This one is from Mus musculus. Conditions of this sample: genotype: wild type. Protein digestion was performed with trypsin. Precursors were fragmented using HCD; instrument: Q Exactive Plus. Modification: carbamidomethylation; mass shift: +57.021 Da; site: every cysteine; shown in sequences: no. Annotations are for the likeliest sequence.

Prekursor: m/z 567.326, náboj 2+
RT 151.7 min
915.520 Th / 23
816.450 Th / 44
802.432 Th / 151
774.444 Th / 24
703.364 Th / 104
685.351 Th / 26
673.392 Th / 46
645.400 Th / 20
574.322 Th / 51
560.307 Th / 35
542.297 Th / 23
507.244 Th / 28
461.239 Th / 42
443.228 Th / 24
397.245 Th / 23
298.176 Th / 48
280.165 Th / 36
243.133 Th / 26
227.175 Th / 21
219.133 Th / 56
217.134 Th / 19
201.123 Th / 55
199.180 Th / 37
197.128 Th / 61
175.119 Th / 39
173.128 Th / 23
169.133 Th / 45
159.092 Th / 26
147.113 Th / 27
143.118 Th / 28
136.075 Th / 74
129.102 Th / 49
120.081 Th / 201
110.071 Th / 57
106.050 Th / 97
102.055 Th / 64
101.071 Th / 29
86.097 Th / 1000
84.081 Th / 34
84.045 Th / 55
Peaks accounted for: 86.097 (imm. L/I), 802.432 (b7), 703.364 (PVTYLE internal), 106.050 (y1), 136.075 (imm. Y), 102.055 (imm. E), 197.128 (b2), 219.133 (y2), 201.123 (y2-H2O), 84.045 (imm. E-H2O), 574.322 (PVTYL internal), 298.176 (PVT internal), 673.392 (b6), 169.133 (a2), 461.239 (PVTY internal), 199.180 (LL-CO internal), 280.165 (PVT-H2O internal), 560.307 (b5), 507.244 (TYLE internal), 243.133 (LE internal), 774.444 (a7), 915.520 (b8), 397.245 (b4), 542.297 (b5-H2O), 227.175 (LL internal), 645.400 (a6)
Likeliest peptide: VPVTYLELLS (0.98)
Formula: C54H88N10O16; Theoretical neutral mass: 1132.6380 Da; Explained intensity: 78%; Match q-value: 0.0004; Neutral mass: 1132.637 Da; Residues whose order the peaks leave open: V1-P2, V3-T4